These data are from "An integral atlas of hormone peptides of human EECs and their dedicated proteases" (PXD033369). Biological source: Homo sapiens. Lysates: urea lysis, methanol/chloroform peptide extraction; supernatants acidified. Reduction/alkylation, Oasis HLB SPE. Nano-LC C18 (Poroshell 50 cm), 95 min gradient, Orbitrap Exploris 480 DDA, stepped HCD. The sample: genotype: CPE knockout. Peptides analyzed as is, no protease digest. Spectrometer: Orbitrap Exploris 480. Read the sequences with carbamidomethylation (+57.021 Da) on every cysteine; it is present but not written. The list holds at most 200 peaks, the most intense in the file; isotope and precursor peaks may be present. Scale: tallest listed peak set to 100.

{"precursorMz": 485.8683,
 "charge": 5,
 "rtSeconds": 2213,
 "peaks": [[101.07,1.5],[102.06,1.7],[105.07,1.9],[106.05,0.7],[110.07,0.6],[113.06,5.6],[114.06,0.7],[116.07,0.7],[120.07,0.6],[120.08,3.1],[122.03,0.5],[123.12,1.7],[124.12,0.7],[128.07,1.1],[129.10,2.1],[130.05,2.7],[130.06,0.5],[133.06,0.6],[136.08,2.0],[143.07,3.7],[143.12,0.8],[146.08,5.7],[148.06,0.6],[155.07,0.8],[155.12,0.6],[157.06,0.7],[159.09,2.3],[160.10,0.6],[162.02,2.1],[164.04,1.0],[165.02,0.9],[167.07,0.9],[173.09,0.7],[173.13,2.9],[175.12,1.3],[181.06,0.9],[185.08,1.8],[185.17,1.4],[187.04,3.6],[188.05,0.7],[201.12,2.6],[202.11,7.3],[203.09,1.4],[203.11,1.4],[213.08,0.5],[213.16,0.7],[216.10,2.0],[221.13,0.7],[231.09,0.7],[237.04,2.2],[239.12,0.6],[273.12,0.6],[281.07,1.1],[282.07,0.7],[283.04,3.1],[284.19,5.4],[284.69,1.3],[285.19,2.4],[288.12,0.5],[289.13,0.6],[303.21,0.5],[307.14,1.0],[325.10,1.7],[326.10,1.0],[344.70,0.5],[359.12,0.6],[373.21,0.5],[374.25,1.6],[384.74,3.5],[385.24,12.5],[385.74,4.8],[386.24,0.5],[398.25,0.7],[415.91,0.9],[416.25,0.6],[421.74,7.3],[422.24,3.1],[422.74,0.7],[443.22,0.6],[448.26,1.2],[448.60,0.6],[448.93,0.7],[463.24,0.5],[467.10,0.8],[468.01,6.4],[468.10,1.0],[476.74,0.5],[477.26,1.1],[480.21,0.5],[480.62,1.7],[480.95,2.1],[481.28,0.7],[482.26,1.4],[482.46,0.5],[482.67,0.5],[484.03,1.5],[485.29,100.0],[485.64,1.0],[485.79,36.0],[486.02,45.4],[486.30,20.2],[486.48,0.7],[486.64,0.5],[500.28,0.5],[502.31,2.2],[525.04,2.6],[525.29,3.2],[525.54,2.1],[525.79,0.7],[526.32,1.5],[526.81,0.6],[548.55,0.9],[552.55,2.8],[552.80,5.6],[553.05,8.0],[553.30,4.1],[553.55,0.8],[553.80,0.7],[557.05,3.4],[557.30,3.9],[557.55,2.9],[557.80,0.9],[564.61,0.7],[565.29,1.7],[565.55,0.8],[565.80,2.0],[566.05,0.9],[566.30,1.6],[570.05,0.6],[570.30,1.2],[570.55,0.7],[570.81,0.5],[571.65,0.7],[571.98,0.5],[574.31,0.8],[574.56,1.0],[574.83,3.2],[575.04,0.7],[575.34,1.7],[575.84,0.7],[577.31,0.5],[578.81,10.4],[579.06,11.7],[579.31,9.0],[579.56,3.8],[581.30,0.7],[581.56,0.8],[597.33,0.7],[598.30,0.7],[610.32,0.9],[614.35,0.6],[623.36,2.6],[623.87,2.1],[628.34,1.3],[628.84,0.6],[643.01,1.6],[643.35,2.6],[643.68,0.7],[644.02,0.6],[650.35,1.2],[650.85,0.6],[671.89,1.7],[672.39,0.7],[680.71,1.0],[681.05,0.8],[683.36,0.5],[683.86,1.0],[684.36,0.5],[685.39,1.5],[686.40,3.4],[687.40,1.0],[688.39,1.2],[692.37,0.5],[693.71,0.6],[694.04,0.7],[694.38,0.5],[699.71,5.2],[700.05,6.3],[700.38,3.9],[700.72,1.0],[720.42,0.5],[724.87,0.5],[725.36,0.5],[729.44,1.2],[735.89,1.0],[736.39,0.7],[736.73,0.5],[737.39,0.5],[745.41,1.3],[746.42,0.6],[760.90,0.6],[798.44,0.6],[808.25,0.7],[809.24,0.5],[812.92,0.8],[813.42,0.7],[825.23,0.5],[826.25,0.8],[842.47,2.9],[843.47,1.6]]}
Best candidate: LSQGLVDREKGLSAEPGWQAKR
Posterior probability: 99%
Mods: none
Chemical formula: C105H173N33O33
Monoisotopic mass: 2424.2874 Da
Error: +7.3 ppm
Intensity explained: 13%
Bonds covered: 14 of 21
Organism: Homo sapiens
Precursor neutral mass: 2424.305 Da
Order not fixed by the main ion series: L1-S2, V6-D7, R8-K10, G11-L12, S13-E15
Explained peaks:
101.07	imm(Q)
102.06	imm(E)
159.09	imm(W)
160.10	imm(W) isotope
173.13	a2
175.12	y1
201.12	b2
303.21	y2
344.70	y5(2+)
373.21	y6(2+)
374.25	y3
421.74	y7(2+)
422.24	y7(2+) isotope
422.74	y7(2+) 2nd isotope
477.26	y8-H2O(2+)
482.26	precursor-H2O(5+)
482.46	precursor-NH3(5+)
502.31	y4
565.29	y10(2+)
571.65	y15(3+)
571.98	y15(3+) isotope
643.01	y17(3+)
643.35	y17(3+) isotope
643.68	y17(3+) 2nd isotope
644.02	y17(3+) 3rd isotope
650.35	y12(2+)
650.85	y12(2+) isotope
680.71	y18(3+)
681.05	y18(3+) isotope
683.86	b13-NH3(2+)
688.39	y5
699.71	y19(3+)
700.05	y19(3+) isotope
700.38	y19(3+) 2nd isotope
700.72	y19(3+) 3rd isotope
745.41	y6
746.42	y6 isotope
842.47	y7
843.47	y7 isotope